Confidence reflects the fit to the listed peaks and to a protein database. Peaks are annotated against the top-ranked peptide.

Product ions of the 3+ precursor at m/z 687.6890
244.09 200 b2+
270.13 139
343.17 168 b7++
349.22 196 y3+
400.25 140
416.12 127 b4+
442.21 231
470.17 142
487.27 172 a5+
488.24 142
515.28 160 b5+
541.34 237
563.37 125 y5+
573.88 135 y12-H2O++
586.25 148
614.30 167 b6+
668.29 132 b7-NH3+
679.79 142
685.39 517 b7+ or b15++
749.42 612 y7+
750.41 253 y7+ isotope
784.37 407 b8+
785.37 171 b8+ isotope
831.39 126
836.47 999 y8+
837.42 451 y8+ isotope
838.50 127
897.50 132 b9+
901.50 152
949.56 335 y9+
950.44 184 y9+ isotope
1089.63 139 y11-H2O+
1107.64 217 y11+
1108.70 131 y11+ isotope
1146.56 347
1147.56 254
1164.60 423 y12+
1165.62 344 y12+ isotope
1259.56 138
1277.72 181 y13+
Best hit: DQDGVVAVIGGTLSGETLAMK (confidence 0.99)
Calculated monoisotopic mass: 2060.0460 Da
Intensity explained: 74%
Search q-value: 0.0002
Precursor neutral mass: 2060.045 Da
Stretches of unproven order: D1-Q2, D3-G4, G11-T12, G15-E16, T17-L18, A19-K21

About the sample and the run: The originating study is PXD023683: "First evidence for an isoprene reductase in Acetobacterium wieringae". The sample: organism: enrichment culture (Acetobacterium wieringae and Comamonas sp.); material: cells; medium: H2/bicarbonate minimal medium; treatment: no isoprene; time: 10 days. The peptides result from digestion with trypsin. Note that the data were acquired on Orbitrap Fusion Lumos with HCD fragmentation. Fragment m/z values are accurate only to about 0.5.